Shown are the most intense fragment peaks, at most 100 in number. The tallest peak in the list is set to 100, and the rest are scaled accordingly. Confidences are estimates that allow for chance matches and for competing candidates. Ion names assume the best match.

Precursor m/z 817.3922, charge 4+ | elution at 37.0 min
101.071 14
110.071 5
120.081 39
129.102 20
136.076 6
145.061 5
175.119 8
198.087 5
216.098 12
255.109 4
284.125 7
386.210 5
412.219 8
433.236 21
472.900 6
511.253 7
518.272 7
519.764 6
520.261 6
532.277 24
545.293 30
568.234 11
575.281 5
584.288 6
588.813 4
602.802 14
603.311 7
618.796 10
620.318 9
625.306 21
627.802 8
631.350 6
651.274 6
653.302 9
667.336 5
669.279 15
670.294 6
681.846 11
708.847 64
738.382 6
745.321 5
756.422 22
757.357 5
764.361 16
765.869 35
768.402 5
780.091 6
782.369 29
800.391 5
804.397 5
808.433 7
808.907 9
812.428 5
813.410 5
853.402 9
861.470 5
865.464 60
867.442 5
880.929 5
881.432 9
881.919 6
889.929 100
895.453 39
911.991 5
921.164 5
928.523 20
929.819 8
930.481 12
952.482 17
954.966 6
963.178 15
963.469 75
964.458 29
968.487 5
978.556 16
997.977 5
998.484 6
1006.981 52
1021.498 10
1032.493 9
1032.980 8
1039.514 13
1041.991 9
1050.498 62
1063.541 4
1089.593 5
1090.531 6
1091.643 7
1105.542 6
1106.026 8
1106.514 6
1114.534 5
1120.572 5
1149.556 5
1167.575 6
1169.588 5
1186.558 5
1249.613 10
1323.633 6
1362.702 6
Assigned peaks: 101.07 Imm-Q; 110.07 Imm-H; 120.08 Imm-F; 145.06 internal GS; 175.12 y1+; 198.09 internal SQ-H2O; 216.10 internal SQ; 386.21 y3+; 472.90 y12+++; 511.25 b10-H2O++; 520.26 b10++; 545.29 y9++; 568.23 b5+; 575.28 b11-H2O++; 584.29 b11++; 602.80 y10++; 618.80 b12-H2O++; 620.32 y5+; 627.80 b12++; 651.27 b6-H2O+; 669.28 b6+; 708.85 y12++; 757.36 y13-NH3++; 764.36 b7-H2O+; 765.87 y13++; 782.37 b7+; 880.93 y15-H2O++; 881.43 y15-H2O++ isotope; 889.93 y15++; 895.45 b8+; 952.48 b9+; 954.97 y16-NH3++; 963.47 y16++; 997.98 y17-H2O++; 998.48 y17-H2O++ isotope; 1006.98 y17++; 1021.50 b10-H2O+; 1039.51 b10+; 1041.99 y18-NH3++; 1050.50 y18++; 1089.59 y9+; 1106.03 y19-NH3++; 1114.53 y19++; 1149.56 b11-H2O+; 1167.58 b11+; 1186.56 y21++; 1323.63 b13-H2O+
Candidates:
- SDDHLTLLGSQSSFFTNPDDARLESFPNR, very strong
Chemical formula: C141H212N40O50; Calculated mass: 3265.5276 Da; Share of listed intensity explained: 61%; Backbone bonds with an ion: 17 of 28; Neutral mass: 3265.540 Da; Order not fixed by the main ion series: S1-L5, F15-T16, P18-D19, A21-E24, S25-F26, P27-N28

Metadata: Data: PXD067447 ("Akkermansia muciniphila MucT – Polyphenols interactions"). Derived from Akkermansia muciniphila ATCC BAA-835. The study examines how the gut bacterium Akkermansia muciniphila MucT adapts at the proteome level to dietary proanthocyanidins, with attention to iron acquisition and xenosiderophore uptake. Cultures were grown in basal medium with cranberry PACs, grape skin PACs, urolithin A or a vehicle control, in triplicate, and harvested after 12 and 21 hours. The sample: strain: MucT (ATCC BAA-835); material: cells; medium: basal medium; treatment: vehicle control; time: 12 h. Enzymatic digestion was performed using trypsin. Acquisition: HCD on Orbitrap Exploris 480.